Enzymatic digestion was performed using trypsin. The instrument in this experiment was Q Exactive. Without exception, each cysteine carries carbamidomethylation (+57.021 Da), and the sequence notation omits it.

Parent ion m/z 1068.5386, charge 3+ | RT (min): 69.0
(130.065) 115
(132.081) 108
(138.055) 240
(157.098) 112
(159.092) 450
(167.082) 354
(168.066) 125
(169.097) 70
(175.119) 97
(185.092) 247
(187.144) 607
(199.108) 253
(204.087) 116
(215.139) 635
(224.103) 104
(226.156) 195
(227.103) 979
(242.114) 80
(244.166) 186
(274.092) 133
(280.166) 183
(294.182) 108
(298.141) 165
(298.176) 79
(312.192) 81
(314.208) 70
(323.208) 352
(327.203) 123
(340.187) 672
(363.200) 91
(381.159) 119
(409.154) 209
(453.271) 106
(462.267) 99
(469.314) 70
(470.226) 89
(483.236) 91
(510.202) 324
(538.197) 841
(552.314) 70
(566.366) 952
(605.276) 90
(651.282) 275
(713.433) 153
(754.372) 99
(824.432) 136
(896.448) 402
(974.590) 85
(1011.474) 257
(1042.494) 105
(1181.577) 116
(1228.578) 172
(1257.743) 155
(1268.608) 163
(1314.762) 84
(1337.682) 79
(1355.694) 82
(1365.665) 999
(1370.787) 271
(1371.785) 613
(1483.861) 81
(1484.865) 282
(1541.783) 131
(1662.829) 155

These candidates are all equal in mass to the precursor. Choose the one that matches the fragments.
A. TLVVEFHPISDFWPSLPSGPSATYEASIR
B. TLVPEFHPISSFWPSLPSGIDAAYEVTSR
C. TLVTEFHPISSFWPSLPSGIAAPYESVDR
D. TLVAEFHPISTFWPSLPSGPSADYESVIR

TLVPEFHPISSFWPSLPSGIDAAYEVTSR, option B.

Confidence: 0.99
Annotation: y1 (175.119), y3 (363.200), y4 (462.267), y6 (754.372), y8 (896.448), y9 (1011.474), y11 (1181.577), y12 (1268.608), y13 (1365.665), y16 (1662.829), b2 (215.139), b3 (314.208), b7 (824.432), b12 (1355.694), b13 (1541.783), b12-H2O (1337.682), a2 (187.144), int. PSG-H2O (224.103), int. PSG (242.114), int. PIS-H2O (280.166), int. PIS (298.176), int. PSGID (470.226), imm(W) (159.092)